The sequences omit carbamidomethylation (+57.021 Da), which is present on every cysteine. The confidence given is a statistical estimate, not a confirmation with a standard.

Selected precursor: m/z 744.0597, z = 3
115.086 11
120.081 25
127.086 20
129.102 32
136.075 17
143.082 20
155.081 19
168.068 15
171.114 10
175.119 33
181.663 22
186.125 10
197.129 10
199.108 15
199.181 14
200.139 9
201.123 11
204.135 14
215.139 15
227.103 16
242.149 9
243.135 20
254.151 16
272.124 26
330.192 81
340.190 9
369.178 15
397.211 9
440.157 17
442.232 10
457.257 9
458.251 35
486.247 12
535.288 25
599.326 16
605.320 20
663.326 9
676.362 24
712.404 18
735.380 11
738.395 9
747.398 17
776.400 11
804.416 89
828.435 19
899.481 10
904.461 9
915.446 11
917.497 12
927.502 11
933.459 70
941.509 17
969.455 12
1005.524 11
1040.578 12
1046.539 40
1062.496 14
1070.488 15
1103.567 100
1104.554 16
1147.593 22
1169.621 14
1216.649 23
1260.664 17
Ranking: {"RGGTNLTQVLKDAESDEVLGK": "90%"}
Mods: none | Formula: C93H160N28O35 | Precursor error: -1.3 ppm | Backbone bonds with an ion: 8 of 20 | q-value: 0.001 | Protein's organism: Mycobacterium tuberculosis | Measured neutral mass: 2229.157 Da
Matched peaks:
115.086 11 unassigned
120.081 25 unassigned
127.086 20 unassigned
129.102 32 y1-18
136.075 17 unassigned
143.082 20 unassigned
155.081 19 unassigned
168.068 15 unassigned
171.114 10 unassigned
175.119 33 unassigned
181.663 22 unassigned
186.125 10 y2-18
197.129 10 unassigned
199.108 15 unassigned
199.181 14 unassigned
200.139 9 unassigned
201.123 11 unassigned
204.135 14 y2
215.139 15 unassigned
227.103 16 unassigned
242.149 9 unassigned
243.135 20 unassigned
254.151 16 unassigned
272.124 26 unassigned
330.192 81 unassigned
340.190 9 unassigned
369.178 15 unassigned
397.211 9 unassigned
440.157 17 unassigned
442.232 10 unassigned
457.257 9 unassigned
458.251 35 unassigned
486.247 12 b5
535.288 25 unassigned
599.326 16 b6
605.320 20 unassigned
663.326 9 unassigned
676.362 24 unassigned
712.404 18 unassigned
735.380 11 unassigned
738.395 9 unassigned
747.398 17 y7
776.400 11 unassigned
804.416 89 unassigned
828.435 19 b8
899.481 10 unassigned
904.461 9 unassigned
915.446 11 unassigned
917.497 12 unassigned
927.502 11 b9
933.459 70 unassigned
941.509 17 unassigned
969.455 12 unassigned
1005.524 11 unassigned
1040.578 12 b10
1046.539 40 unassigned
1062.496 14 y10
1070.488 15 unassigned
1103.567 100 unassigned
1104.554 16 unassigned
1147.593 22 unassigned
1169.621 14 unassigned
1216.649 23 unassigned
1260.664 17 unassigned
Probably co-isolated: AAELGLEGAAFPWR (2+, m/z 744.39): 143.082 b2, 175.119 y1, 272.124 b3, 442.232 b5, 458.251 y3, 605.320 y4, 676.362 y5, 804.416 y7, 933.459 y8, 1046.539 y9, 1103.567 y10, 1216.649 y11

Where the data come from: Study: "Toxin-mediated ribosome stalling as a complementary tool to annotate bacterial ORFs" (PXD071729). The sample was taken from Mycobacterium tuberculosis H37Rv. Cleaved with trypsin. MS used: Orbitrap Eclipse.